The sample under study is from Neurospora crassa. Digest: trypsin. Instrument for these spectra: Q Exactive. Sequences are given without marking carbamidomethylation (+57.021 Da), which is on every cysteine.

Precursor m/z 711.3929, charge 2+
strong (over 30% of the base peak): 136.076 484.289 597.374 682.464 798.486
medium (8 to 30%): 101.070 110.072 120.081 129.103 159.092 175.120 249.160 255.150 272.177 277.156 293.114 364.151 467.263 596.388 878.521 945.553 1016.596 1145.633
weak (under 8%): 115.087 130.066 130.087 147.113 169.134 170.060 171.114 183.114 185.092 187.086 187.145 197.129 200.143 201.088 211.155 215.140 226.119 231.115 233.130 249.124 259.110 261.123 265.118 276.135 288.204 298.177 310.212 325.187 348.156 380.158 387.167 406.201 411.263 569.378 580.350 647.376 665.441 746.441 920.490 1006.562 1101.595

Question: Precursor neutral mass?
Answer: That works out to 1420.771 Da: (m/z − 1.00728) × 2.

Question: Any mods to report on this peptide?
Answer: The answer is no.

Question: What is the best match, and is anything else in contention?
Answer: IYEAFPQTAILR
Certainty: very strong, 99%

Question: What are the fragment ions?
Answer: 101.070 is imm(Q) | 120.081 is imm(F) | 136.076 is imm(Y) | 175.120 is y1 | 249.160 is a2 | 277.156 is b2 | 288.204 is y2 | 348.156 is internal EAF | 364.151 is internal YEA | 406.201 is b3 | 798.486 is y7 | 945.553 is y8 | 1016.596 is y9 | 1145.633 is y10